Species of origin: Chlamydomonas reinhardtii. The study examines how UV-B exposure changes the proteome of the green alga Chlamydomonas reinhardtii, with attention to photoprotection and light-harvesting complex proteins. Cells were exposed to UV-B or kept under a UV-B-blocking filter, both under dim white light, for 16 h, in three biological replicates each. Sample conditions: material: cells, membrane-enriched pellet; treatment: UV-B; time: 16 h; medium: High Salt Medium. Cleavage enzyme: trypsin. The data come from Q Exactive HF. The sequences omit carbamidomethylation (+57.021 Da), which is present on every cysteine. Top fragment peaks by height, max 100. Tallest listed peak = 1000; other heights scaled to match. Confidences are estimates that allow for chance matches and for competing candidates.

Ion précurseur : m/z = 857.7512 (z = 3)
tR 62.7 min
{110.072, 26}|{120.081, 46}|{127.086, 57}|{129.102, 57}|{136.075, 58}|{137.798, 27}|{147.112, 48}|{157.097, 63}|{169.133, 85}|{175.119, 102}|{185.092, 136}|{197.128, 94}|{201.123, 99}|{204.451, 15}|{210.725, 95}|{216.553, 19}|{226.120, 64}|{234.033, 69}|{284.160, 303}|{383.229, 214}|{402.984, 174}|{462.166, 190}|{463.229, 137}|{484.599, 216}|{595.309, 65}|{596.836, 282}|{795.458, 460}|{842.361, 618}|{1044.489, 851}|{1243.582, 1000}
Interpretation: SPVVTPDIQIGHGEDAIEM(ox)DLYR
Estimated confidence: high, 90%
Could also be: none close
Molecular formula: C111H175N29O39S
Calculated mass: 2570.2323 Da
Matched intensity: 36%
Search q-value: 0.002
Measured neutral mass: 2570.232 Da
Matched peaks: y1 = 175.119; y18(2+) = 1044.489; b2 = 185.092; b3 = 284.160; b4 = 383.229; a2 = 157.097; internal PV-28 = 169.133; internal PV = 197.128; internal VT = 201.123; H immonium = 110.072; Y immonium = 136.075